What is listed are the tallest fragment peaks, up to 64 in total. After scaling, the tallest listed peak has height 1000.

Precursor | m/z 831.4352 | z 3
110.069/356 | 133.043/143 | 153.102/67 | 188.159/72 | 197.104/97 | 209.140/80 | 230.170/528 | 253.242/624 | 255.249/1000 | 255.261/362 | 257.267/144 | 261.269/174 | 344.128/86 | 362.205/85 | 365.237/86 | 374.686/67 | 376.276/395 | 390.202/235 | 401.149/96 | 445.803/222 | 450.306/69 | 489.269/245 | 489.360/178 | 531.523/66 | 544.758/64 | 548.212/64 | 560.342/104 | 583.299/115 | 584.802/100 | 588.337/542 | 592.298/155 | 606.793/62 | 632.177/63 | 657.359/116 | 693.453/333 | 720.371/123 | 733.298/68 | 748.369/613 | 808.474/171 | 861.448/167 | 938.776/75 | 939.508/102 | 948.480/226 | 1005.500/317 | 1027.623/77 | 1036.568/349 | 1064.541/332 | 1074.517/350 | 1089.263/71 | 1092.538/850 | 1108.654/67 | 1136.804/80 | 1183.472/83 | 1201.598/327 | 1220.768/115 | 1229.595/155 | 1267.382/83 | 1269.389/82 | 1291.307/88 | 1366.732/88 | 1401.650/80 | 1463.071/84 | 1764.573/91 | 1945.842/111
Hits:
1. [TMT6plex]-C[Carbamidomethyl]VVC[Carbamidomethyl]ISGSHVQPMDGFLK[TMT6plex] (0.99)
Modified residues: a TMT 6/10/11-plex tag on the N-terminus, carbamidomethylation on C1, carbamidomethylation on C4 and a TMT 6/10/11-plex tag on K18; Mass error: +1.9 ppm; Explained intensity: 59%; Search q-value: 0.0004; Observed mass: 2491.284 Da
Fragment ions:
b8 1092.538
b4 748.369
b3 588.337
cleaved tag 230.170
y1 376.276
imm H 110.069
b8-18 1074.517
y7 1036.568
y4 693.453
a8 1064.541
a9 1201.598
b7 1005.500
b2 489.269
b1 390.202
b6 948.480
y2 489.360
y5 808.474
b5 861.448
b9 1229.595
imm C(cam) 133.043
a4 720.371
a3 560.342
y6 939.508
PMDG internal 401.149
PMD internal 344.128
a1 362.205

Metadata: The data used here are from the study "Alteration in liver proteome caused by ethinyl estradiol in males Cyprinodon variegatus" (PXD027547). Sample organism: Cyprinodon variegatus. Sample details: run type: fraction series; material: liver; sex: male; TMT mix: 5 ethinyl estradiol 100 ng/L pools and 5 solvent control (DMSO) pools; time: 7 days exposure. Proteins were digested with trypsin. The spectra were recorded on LTQ Orbitrap Elite.